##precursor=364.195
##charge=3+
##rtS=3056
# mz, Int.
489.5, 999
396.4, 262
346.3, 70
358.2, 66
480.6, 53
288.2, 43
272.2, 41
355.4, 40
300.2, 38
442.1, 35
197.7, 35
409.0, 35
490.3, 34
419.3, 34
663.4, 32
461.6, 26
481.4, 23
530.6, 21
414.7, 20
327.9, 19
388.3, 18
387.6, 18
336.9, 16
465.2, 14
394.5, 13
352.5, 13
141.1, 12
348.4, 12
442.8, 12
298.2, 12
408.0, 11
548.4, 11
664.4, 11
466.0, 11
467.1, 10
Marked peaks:
288.2: y2
419.3: y3
663.4: y5
396.4: y6++
489.5: y7++
300.2: b2
664.4: y5 isotope
Candidate sequences:
- LWKDEMIR - 0.99
PTMs: none | Elemental formula: C49H79N13O13S | Explained intensity: 67% | Cleavages seen: 5 of 7 | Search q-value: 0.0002 | Protein match: 2-hydroxyacyl-CoA dehydratase (CD630_17490, Q186V7) | Taxon: Clostridioides difficile | Neutral mass: 1089.563 Da

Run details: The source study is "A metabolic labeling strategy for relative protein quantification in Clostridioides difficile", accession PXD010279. Species: Clostridioides difficile 630. Recorded for this sample: strain: 630Δerm; material: cells; extract: cytosolic protein fraction; medium: brain heart infusion (BHI) complex medium; time: late exponential phase; internal standard: 15N-labelled cells grown on 15N-CDCM. The peptides come from proteins digested with trypsin. The instrument in this experiment was LTQ Orbitrap Velos; ions were fragmented by CID. Fragment masses are of low resolution, good to about 0.5 m/z.